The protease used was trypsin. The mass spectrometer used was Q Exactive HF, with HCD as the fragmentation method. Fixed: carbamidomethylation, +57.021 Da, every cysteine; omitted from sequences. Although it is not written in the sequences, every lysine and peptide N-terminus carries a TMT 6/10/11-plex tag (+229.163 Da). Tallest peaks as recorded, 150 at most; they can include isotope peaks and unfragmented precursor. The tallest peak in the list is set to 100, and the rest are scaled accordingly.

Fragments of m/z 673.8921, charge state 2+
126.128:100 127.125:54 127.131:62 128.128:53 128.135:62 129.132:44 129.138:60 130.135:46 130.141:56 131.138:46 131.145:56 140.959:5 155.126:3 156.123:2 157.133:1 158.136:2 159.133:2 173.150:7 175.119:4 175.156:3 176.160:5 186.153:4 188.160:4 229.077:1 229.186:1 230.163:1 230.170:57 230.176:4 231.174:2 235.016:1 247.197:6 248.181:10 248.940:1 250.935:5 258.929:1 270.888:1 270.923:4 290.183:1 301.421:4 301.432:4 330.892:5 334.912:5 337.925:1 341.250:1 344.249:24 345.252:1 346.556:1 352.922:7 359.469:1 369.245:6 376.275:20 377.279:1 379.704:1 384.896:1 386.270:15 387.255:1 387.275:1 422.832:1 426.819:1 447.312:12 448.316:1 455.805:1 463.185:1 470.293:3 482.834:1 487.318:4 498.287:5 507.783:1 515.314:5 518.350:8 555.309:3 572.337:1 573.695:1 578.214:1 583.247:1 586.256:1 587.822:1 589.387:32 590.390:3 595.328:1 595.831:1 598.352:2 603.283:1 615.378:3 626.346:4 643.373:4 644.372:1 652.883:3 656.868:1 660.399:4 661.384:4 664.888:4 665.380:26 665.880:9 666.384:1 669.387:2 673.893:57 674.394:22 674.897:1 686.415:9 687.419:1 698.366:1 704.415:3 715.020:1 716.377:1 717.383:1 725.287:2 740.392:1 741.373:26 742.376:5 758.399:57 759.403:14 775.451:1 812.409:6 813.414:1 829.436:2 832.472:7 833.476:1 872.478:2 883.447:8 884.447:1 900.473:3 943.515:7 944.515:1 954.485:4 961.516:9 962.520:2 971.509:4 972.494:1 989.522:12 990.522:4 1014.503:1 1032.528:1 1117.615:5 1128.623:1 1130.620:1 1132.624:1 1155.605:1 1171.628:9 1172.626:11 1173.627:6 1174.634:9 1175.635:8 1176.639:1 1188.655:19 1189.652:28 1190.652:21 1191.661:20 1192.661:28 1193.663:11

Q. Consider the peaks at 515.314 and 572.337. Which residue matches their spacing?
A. Subtraction gives 57.023, which matches the residue mass of glycine (G) (57.021).

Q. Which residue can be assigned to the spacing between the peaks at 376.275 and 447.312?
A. Taking the difference yields 71.037, in agreement with alanine (A), residue mass 71.037.

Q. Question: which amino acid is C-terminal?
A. Lysine [K].

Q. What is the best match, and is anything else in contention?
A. REGADAAAK - secure

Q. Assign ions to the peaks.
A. 376.275 [y1], 447.312 [y2], 518.350 [y3], 589.387 [y4], 704.415 [y5], 775.451 [y6], 832.472 [y7], 961.516 [y8], 386.270 [b1], 515.314 [b2], 572.337 [b3], 643.373 [b4], 758.399 [b5], 379.704 [b5^2], 829.436 [b6], 900.473 [b7], 971.509 [b8], 498.287 [b2-17], 555.309 [b3-17], 626.346 [b4-17], 740.392 [b5-18], 741.373 [b5-17], 812.409 [b6-17], 883.447 [b7-17], 954.485 [b8-17], 487.318 [a2], 615.378 [a4], 872.478 [a7], 943.515 [a8], 664.888 [p-18^2], 665.380 [p-17^2], 673.893 [p^2], 230.170 [whole tag], 126.128 [reporter], 127.125 [reporter], 127.131 [reporter], 128.128 [reporter], 128.135 [reporter], 129.132 [reporter], 129.138 [reporter], 130.135 [reporter], 130.141 [reporter], 131.138 [reporter], 131.145 [reporter], 231.174 [whole tag+i], 377.279 [y1+i], 387.275 [b1+i], 448.316 [y2+i], 590.390 [y4+i], 644.372 [b4+i], 665.880 [p-17^2+i], 666.384 [p-17^2+2i], 674.394 [p^2+i], 674.897 [p^2+2i], 742.376 [b5-17+i], 759.403 [b5+i], 813.414 [b6-17+i], 833.476 [y7+i], 884.447 [b7-17+i], 944.515 [a8+i], 962.520 [y8+i]

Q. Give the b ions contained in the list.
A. b1, b2, b3, b4, b5, b6, b7 and b8.

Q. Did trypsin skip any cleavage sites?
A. Cleavage did not occur after R1; the total is 1.